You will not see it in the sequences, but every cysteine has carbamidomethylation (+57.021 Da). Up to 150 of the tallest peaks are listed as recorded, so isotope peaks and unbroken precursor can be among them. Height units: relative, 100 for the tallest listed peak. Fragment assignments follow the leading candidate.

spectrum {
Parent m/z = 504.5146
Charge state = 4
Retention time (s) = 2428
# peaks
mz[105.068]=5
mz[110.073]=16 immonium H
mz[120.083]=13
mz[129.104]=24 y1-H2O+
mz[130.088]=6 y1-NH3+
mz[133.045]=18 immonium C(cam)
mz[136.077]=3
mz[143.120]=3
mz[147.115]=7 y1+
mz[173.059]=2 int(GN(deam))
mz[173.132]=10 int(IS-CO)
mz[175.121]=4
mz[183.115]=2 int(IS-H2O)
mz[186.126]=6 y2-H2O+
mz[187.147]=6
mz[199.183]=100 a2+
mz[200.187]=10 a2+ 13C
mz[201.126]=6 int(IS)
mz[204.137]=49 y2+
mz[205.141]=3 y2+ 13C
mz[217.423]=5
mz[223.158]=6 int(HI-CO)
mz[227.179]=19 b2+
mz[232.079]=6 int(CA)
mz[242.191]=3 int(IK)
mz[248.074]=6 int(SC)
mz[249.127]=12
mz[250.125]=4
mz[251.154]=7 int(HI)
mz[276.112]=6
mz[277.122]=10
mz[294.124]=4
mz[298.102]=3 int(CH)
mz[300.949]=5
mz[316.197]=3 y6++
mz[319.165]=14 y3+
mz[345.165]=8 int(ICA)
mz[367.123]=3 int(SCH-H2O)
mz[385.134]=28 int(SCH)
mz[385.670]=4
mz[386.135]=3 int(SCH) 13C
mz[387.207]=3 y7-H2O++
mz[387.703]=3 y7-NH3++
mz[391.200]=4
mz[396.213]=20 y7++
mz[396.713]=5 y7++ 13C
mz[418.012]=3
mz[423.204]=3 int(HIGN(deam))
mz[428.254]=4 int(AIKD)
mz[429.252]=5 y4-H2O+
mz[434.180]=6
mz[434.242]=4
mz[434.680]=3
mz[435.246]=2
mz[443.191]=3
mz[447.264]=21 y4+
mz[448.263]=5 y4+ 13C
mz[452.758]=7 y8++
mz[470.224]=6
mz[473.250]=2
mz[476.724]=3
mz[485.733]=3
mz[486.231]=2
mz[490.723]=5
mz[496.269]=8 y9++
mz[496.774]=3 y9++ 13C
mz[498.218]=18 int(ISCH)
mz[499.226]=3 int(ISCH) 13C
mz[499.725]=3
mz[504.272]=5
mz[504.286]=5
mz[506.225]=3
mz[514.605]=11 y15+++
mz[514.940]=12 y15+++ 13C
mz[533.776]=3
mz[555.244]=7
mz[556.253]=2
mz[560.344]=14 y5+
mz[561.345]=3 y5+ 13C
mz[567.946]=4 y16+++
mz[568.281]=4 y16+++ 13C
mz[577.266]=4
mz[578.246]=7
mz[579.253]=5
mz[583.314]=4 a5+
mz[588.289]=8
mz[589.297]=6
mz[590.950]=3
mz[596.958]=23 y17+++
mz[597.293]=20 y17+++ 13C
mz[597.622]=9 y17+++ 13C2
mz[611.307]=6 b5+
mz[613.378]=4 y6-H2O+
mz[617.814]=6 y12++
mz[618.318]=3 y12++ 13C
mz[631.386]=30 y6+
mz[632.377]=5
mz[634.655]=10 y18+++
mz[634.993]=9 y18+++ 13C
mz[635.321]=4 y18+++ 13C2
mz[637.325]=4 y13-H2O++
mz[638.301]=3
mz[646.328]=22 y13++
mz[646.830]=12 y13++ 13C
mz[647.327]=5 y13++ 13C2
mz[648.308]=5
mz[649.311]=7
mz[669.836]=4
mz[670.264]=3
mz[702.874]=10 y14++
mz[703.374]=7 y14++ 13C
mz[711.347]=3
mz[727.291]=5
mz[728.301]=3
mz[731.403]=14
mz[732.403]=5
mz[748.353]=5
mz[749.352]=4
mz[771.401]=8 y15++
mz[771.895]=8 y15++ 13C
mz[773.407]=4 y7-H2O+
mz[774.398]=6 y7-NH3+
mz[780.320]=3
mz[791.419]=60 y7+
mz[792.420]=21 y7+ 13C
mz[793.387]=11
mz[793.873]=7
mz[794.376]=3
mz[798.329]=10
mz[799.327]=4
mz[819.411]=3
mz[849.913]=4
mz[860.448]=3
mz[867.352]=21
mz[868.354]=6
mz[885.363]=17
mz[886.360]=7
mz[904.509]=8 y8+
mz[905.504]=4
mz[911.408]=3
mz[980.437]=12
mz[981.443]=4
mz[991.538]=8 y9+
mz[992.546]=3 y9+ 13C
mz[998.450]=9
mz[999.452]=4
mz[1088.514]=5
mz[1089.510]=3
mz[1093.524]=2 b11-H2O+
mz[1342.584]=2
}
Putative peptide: IISCHIGN(deam)GASICAIKDGK, fairly high, 95%
PTMs: deamidation on N8
Mass error: +15.7 ppm
Matched intensity: 68%
Backbone bonds with an ion: 16 of 18
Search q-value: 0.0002
Measured neutral mass: 2014.029 Da

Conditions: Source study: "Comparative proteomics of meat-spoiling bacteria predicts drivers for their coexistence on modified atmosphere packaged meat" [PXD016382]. Conditions of this sample: material: bacterial cells; medium: meat simulation medium; time: exponential growth phase. The peptides come from proteins digested with trypsin. Mass spectrometer Q Exactive HF-X, fragmentation HCD.